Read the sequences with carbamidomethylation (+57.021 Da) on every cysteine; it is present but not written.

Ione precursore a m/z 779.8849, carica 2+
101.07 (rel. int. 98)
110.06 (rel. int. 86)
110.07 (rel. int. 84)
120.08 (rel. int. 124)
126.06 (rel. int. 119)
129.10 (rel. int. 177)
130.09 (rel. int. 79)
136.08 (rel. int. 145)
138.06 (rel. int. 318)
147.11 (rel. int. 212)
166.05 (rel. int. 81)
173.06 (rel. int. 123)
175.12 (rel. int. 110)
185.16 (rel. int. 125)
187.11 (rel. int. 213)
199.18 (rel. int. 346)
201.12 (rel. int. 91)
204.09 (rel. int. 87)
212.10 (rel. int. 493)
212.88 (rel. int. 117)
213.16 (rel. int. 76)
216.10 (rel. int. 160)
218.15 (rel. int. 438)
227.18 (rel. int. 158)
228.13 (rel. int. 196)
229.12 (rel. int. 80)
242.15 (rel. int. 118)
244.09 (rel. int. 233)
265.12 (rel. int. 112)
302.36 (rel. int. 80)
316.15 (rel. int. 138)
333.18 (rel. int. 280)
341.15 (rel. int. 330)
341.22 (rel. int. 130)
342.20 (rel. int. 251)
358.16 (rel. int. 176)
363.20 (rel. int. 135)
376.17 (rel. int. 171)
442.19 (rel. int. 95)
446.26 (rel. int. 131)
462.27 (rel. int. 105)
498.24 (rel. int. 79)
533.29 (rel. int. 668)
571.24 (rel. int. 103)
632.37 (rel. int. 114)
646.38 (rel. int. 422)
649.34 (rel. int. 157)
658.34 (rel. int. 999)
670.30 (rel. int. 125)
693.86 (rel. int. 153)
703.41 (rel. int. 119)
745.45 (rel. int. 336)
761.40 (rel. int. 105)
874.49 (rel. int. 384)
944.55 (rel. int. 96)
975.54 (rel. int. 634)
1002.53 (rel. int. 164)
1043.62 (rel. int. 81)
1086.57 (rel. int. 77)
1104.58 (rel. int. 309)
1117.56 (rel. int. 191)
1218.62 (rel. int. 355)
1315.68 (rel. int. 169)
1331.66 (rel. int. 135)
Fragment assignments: 147.11 -> y1; 218.15 -> y2; 333.18 -> y3; 446.26 -> y4; 533.29 -> y5; 646.38 -> y6; 745.45 -> y7; 874.49 -> y8; 975.54 -> y9; 1104.58 -> y10; 1218.62 -> y11; 1315.68 -> y12; 658.34 -> y12²⁺; 693.86 -> y13²⁺; 173.06 -> b2; 244.09 -> b3; 341.15 -> b4; 129.10 -> y1-H2O; 130.09 -> y1-NH3; 201.12 -> y2-NH3; 316.15 -> y3-NH3; 1086.57 -> y10-H2O; 649.34 -> y12-H2O²⁺; 216.10 -> a3; 185.16 -> int VI-CO; 212.10 -> int PN; 213.16 -> int VI; 229.12 -> int EV; 342.20 -> int EVI; 442.19 -> int PNQ[Deamidated]T; 571.24 -> int PNQ[Deamidated]TE; 670.30 -> int PNQ[Deamidated]TEV
Assignment: GDAPNQ[Deamidated]TEVISLDAK, secure
Formula: C65H107N17O27 | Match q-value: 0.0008

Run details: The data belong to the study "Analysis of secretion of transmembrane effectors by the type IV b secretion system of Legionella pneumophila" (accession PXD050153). Sample origin: Legionella pneumophila. Proteins were proteolysed with trypsin. Instrument: Q Exactive; fragmentation: HCD.